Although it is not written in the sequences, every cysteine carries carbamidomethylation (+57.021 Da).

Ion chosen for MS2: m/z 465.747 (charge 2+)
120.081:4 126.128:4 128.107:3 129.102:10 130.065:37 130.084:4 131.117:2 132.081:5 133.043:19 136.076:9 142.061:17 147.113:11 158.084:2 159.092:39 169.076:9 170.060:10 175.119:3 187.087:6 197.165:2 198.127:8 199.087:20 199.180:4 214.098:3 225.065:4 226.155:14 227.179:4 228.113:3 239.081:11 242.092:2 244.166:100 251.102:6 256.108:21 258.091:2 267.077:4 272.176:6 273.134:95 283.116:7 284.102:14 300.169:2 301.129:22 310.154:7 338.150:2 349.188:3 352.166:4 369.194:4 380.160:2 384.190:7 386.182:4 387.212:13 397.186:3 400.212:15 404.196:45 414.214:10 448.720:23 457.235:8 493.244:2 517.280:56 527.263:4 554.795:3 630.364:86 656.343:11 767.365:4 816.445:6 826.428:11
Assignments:
mz,ion
129.102,y1-H2O+
130.084,y1-NH3+
133.043,Imm-C(cam)
147.113,y1+
159.092,Imm-W
226.155,y2-H2O+
244.166,y2+
258.091,internal CP
272.176,internal WL-CO
273.134,a2+
283.116,b2-H2O+
284.102,b2-NH3+
300.169,internal WL
301.129,b2+
397.186,b3-NH3+
400.212,y6-NH3++
404.196,y3+
414.214,b3+
457.235,prec-NH3++
517.280,y4+
630.364,y5+
816.445,y6+
Matches:
#1 NWLLCPK 0.99
PTMs: only the fixed ones | Formula: C43H67N11O10S | Neutral mass: 929.479 Da | Order taken from the database: none

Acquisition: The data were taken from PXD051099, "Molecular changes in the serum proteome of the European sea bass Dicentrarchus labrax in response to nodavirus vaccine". Taxonomy: Dicentrarchus labrax. The study characterises the serum proteome of European sea bass by shotgun proteomics and compares serum from fish vaccinated against red-spotted grouper nervous necrosis nodavirus (RGNNV) with serum from unvaccinated fish. Enzyme: trypsin. Which instrument? Orbitrap Exploris 480.